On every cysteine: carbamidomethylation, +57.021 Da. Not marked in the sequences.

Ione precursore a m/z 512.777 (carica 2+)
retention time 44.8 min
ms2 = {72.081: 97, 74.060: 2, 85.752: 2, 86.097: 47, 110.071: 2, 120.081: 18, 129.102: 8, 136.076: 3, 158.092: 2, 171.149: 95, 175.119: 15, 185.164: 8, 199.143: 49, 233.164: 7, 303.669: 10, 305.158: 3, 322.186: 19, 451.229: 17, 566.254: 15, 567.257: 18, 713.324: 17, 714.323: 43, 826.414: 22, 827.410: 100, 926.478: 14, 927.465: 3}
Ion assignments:
ion	m/z
y1	175.119
y2	322.186
y3	451.229
y4	566.254
y5	713.324
y6	826.414
b2	199.143
y1-NH3	158.092
y2-NH3	305.158
a2	171.149
immonium V	72.081
immonium L/I	86.097
immonium F	120.081
ID: VVLFDEFR (firm, 99%)
Formula: C49H73N11O13
Explained intensity: 65%
Bonds covered: 6 of 7
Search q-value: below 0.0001
Precursor neutral mass: 1023.539 Da

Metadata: The sample was sourced from Burkholderia sp. H5.7(2011). The digest was prepared with trypsin. Acquisition was done on Q Exactive.